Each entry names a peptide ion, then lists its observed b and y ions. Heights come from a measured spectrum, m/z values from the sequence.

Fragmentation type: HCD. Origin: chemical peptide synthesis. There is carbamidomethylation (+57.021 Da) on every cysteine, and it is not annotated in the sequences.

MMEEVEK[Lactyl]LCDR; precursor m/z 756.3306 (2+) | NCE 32
175.119(100) <y(1)>
263.088(38) <b(2)>
290.146(14) <y(2)>
392.131(36) <b(3)>
521.173(10) <b(4)>
531.746(9) <b(8)++>
560.769(6) <y(8)++>
620.242(1) <b(5)>
749.284(3) <b(6)>
892.419(2) <y(6)>
1120.530(1) <y(8)>
1222.515(2) <b(9)>
1380.613(2) <y(10)>

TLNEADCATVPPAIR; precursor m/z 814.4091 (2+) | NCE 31
175.119(24) <y(1)>
215.139(11) <b(2)>
288.203(5) <y(2)>
329.182(4) <b(3)>
359.240(1) <y(3)>
456.293(8) <y(4)>
458.225(6) <b(4)>
529.262(1) <b(5)>
553.346(100) <y(5)>
644.289(5) <b(6)>
650.322(1) <y(12)++>
652.414(9) <y(6)>
753.462(14) <y(7)>
824.499(11) <y(8)>
984.530(10) <y(9)>
1075.472(1) <b(10)>
1099.556(15) <y(10)>
1170.594(16) <y(11)>
1299.636(1) <y(12)>

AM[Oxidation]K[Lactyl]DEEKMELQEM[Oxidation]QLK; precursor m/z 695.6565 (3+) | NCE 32
147.113(82) <y(1)>
219.080(72) <b(2)>
260.197(34) <y(2)>
388.255(13) <y(3)>
453.242(8) <y(7)++>
460.705(50) <b(7)++>
526.225(49) <b(8)++>
534.223(4) <b(4)>
535.291(25) <y(4)>
583.283(6) <y(9)++>
590.747(24) <b(9)++>
647.331(21) <y(10)++>
664.333(58) <y(5)>
776.373(26) <y(12)++>
792.308(7) <b(6)>
792.392(72) <y(6)>
905.476(100) <y(7)>
1007.463(17) <y(15)++>
1034.519(51) <y(8)>
1165.559(28) <y(9)>
1180.486(7) <b(9)>
1293.570(5) <b(10)>

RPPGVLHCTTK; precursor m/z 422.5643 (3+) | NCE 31
147.113(80) <y(1)>
176.111(2) <b(3)++>
204.621(1) <b(4)++>
248.160(9) <y(2)>
254.161(11) <b(2)>
255.123(1) <y(4)++>
310.698(3) <b(6)++>
323.652(39) <y(5)++>
349.208(13) <y(3)>
379.227(24) <b(7)++>
380.195(34) <y(6)++>
408.235(63) <b(4)>
429.729(1) <y(7)++>
458.239(2) <y(8)++>
459.242(15) <b(8)++>
506.766(13) <y(9)++>
507.304(100) <b(5)>
509.239(44) <y(4)>
509.766(14) <b(9)++>
555.292(18) <y(10)++>
560.290(9) <b(10)++>
620.388(55) <b(6)>
646.298(57) <y(5)>
757.447(11) <b(7)>
759.382(21) <y(6)>
915.472(3) <y(8)>
917.477(1) <b(8)>
1012.524(1) <y(9)>
1109.577(2) <y(10)>

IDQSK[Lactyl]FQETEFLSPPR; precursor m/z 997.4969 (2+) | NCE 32
175.119(69) <y(1)>
229.118(21) <b(2)>
272.172(22) <y(2)>
357.177(36) <b(3)>
369.224(100) <y(3)>
456.257(44) <y(4)>
569.341(28) <y(5)>
644.325(13) <b(5)>
716.409(20) <y(6)>
845.452(3) <y(7)>
946.499(32) <y(8)>
1075.542(17) <y(9)>
1149.542(4) <b(9)>
1203.600(40) <y(10)>
1350.669(19) <y(11)>
1425.653(7) <b(11)>
1637.817(8) <y(13)>

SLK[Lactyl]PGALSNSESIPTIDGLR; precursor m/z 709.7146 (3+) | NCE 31
175.119(7) <y(1)>
201.123(9) <b(2)>
278.160(1) <b(5)++>
288.203(1) <y(2)>
313.679(1) <b(6)++>
337.695(1) <y(6)++>
345.224(23) <y(3)>
386.222(23) <y(7)++>
401.239(23) <b(3)>
460.251(6) <y(4)>
470.759(1) <b(9)++>
498.292(1) <b(4)>
514.275(4) <b(10)++>
555.314(1) <b(5)>
573.336(8) <y(5)>
594.317(1) <y(11)++>
626.351(8) <b(6)>
674.383(10) <y(6)>
678.854(1) <b(13)++>
739.435(6) <b(7)>
771.436(100) <y(7)>
777.904(1) <b(15)++>
815.426(1) <y(16)++>
826.467(3) <b(8)>
834.446(1) <b(16)++>
863.952(4) <y(17)++>
884.520(5) <y(8)>
940.510(1) <b(9)>
964.010(1) <y(18)++>
971.552(14) <y(9)>
1100.595(3) <y(10)>
1187.627(2) <y(11)>
1243.616(2) <b(12)>
1301.670(1) <y(12)>
1356.701(1) <b(13)>
1388.702(2) <y(13)>
1501.786(1) <y(14)>
1629.844(1) <y(16)>

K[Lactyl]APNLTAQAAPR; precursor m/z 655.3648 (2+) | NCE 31
175.119(22) <y(1)>
272.160(71) <b(2)>
343.209(13) <y(3)>
349.198(4) <b(6)++>
414.240(17) <y(8)++>
414.246(17) <y(4)>
448.745(2) <b(8)++>
519.783(51) <b(10)++>
519.788(51) <y(10)++>
542.305(11) <y(5)>
555.307(3) <y(11)++>
596.340(6) <b(5)>
613.342(27) <y(6)>
697.388(1) <b(6)>
714.389(45) <y(7)>
768.425(2) <b(7)>
827.473(33) <y(8)>
941.516(8) <y(9)>
1038.558(100) <b(10)>
1038.569(100) <y(10)>
1109.606(12) <y(11)>

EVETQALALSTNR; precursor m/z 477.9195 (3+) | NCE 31
175.119(12) <y(1)>
229.118(4) <b(2)>
239.124(1) <y(4)++>
289.162(3) <y(2)>
295.666(2) <y(5)++>
358.161(2) <b(3)>
390.210(11) <y(3)>
477.242(100) <y(4)>
587.267(1) <b(5)>
590.326(16) <y(5)>
658.304(11) <b(6)>
661.363(20) <y(6)>
771.388(3) <b(7)>
774.447(3) <y(7)>
842.425(2) <b(8)>
845.484(2) <y(8)>

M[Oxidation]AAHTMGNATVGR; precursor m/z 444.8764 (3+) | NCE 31
166.108(5) <y(3)++>
175.119(33) <y(1)>
219.080(10) <b(2)>
232.140(41) <y(2)>
264.615(3) <b(5)++>
290.117(3) <b(3)>
331.209(100) <y(3)>
358.646(4) <b(7)++>
403.203(2) <y(8)++>
415.668(11) <b(8)++>
427.176(27) <b(4)>
432.257(92) <y(4)>
451.186(5) <b(9)++>
501.710(3) <b(10)++>
503.294(27) <y(5)>
522.256(8) <y(10)++>
528.224(18) <b(5)>
617.337(9) <y(6)>
659.264(2) <b(6)>
674.358(41) <y(7)>
716.285(16) <b(7)>
805.398(12) <y(8)>
830.328(20) <b(8)>
901.365(4) <b(9)>
906.446(10) <y(9)>

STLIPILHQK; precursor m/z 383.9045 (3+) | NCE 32
147.113(8) <y(1)>
189.087(22) <b(2)>
206.619(1) <y(3)++>
275.171(9) <y(2)>
302.171(4) <b(3)>
368.229(100) <y(6)++>
412.230(26) <y(3)>
415.255(1) <b(4)>
424.771(7) <y(7)++>
512.308(2) <b(5)>
525.314(21) <y(4)>
638.398(10) <y(5)>
735.451(53) <y(6)>
738.476(1) <b(7)>
848.535(1) <y(7)>

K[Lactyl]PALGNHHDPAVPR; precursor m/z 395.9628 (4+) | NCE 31
136.589(8) <y(2)++>
175.119(34) <y(1)>
186.124(2) <y(3)++>
270.163(20) <b(5)++>
270.169(20) <y(5)++>
272.172(73) <y(2)>
298.176(11) <b(2)>
309.831(5) <b(8)+++>
310.163(2) <y(8)+++>
348.174(17) <b(9)+++>
348.177(17) <y(9)+++>
367.185(5) <y(10)+++>
369.213(16) <b(3)>
371.240(22) <y(3)>
380.525(20) <b(10)+++>
396.212(100) <y(7)++>
404.204(2) <b(11)+++>
404.879(2) <y(11)+++>
428.558(3) <y(12)+++>
442.277(20) <y(4)>
460.909(11) <y(13)+++>
464.243(5) <b(8)++>
482.297(5) <b(4)>
521.757(52) <b(9)++>
521.763(52) <y(9)++>
539.319(28) <b(5)>
539.330(28) <y(5)>
550.273(3) <y(10)++>
570.283(16) <b(10)++>
605.802(29) <b(11)++>
642.334(2) <y(12)++>
653.362(2) <b(6)>
654.357(2) <y(6)>
790.421(4) <b(7)>
1042.506(1) <b(9)>
1042.518(1) <y(9)>

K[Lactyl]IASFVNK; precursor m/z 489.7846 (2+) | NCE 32
147.113(20) <y(1)>
254.150(3) <y(4)++>
261.156(34) <y(2)>
310.176(1) <b(5)++>
314.207(17) <b(2)>
333.184(1) <y(6)++>
360.224(15) <y(3)>
385.245(12) <b(3)>
507.293(8) <y(4)>
594.325(12) <y(5)>
665.362(100) <y(6)>
778.446(15) <y(7)>
832.456(2) <b(7)>

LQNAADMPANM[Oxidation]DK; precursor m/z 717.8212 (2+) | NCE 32
147.113(12) <y(1)>
242.150(100) <b(2)>
262.140(11) <y(2)>
346.158(1) <y(6)++>
356.193(21) <b(3)>
409.175(8) <y(3)>
427.230(13) <b(4)>
498.267(3) <b(5)>
523.218(10) <y(4)>
540.228(3) <y(10)++>
594.255(7) <y(5)>
613.294(7) <b(6)>
691.308(95) <y(6)>
744.334(2) <b(7)>
822.348(35) <y(7)>
937.375(20) <y(8)>
1008.412(42) <y(9)>
1079.450(9) <y(10)>
1193.493(29) <y(11)>